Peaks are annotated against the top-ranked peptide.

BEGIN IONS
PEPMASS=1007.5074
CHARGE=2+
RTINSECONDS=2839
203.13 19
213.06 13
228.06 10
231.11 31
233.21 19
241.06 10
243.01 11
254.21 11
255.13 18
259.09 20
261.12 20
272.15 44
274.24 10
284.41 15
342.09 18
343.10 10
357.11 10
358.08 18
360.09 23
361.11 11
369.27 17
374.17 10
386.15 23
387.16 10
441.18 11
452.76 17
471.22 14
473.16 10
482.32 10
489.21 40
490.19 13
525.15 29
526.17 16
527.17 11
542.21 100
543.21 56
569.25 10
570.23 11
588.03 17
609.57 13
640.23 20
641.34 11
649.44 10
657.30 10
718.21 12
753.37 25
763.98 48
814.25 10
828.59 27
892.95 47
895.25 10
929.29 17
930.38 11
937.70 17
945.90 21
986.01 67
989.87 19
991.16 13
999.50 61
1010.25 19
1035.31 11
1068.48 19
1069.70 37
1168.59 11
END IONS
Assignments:
mz,ion
203.13,a(2)
213.06,b(2)-H2O
231.11,b(2)
254.21,y(2)-H2O
255.13,y(2)-NH3
272.15,y(2)
342.09,b(3)-H2O
360.09,b(3)
386.15,y(3)
471.22,b(4)-H2O
489.21,b(4)
490.19,b(4)+i
542.21,y(4)
570.23,b(5)-H2O
657.30,y(5)
753.37,y(6)-NH3
892.95,y(15)²⁺
929.29,b(8)
930.38,b(8)+i
1068.48,y(9)-NH3
Suggested sequence: TEEEVQNVMAILDRNPR
Conf.: 0.99
Mods: none | Chemical formula: C83H140N26O30S | Calculated mass: 2012.9949 Da | Error: +2.6 ppm | Matched intensity: 38% | Cleavages seen: 8 of 16 | Protein match: Alanine racemase 1 (alr1, P10725)

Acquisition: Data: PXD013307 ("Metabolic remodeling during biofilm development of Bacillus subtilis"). The sample is from Bacillus subtilis subsp. subtilis NCIB 3610 = ATCC 6051 = DSM 10. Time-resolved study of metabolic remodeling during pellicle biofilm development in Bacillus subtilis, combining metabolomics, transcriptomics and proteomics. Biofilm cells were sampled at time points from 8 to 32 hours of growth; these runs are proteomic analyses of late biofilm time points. Digestion was done with trypsin. Acquired with HCD fragmentation. Expect fragment mass errors of up to 0.5 m/z.